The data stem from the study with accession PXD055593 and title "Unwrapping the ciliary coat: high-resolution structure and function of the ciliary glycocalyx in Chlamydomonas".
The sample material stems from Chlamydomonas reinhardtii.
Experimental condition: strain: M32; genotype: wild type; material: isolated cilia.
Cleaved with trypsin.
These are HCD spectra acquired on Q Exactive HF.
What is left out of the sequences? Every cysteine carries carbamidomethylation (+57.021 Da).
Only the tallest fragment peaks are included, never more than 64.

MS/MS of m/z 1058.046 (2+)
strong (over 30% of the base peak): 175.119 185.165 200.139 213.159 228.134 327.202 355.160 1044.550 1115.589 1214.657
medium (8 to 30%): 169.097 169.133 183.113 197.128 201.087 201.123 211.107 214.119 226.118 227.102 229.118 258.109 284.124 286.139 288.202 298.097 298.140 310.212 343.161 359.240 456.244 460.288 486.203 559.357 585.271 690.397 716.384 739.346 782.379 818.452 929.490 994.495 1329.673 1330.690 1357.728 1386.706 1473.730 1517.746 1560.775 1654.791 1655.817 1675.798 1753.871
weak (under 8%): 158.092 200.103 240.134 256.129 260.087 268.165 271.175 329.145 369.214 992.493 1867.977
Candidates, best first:
- VLNLDSSGDVAPEQMVTALR	very high
Elemental formula: C89H151N25O32S
Calculated monoisotopic mass: 2114.0678 Da
Explained intensity: 76%
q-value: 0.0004
Precursor neutral mass: 2114.077 Da
Ions assigned:
  175.119 y1
  288.202 y2
  359.240 y3
  460.288 y4
  559.357 y5
  690.397 y6
  818.452 y7
  1044.550 y9
  1115.589 y10
  1214.657 y11
  1329.673 y12
  1386.706 y13
  1473.730 y14
  1560.775 y15
  1675.798 y16
  213.159 b2
  327.202 b3
  158.092 y1-NH3
  271.175 y2-NH3
  929.490 y8-H2O
  185.165 a2
  169.097 int AP
  183.113 int VT-H2O
  200.139 int LN-CO
  201.123 int VT
  227.102 int PE
  228.134 int LN
  229.118 int LD
  258.109 int EQ
  260.087 int SGD
  268.165 int VAP
  286.139 int DVA
  298.140 int APE
  343.161 int NLD
  355.160 int PEQ
  456.244 int LNLD
  486.203 int PEQM
  585.271 int PEQMV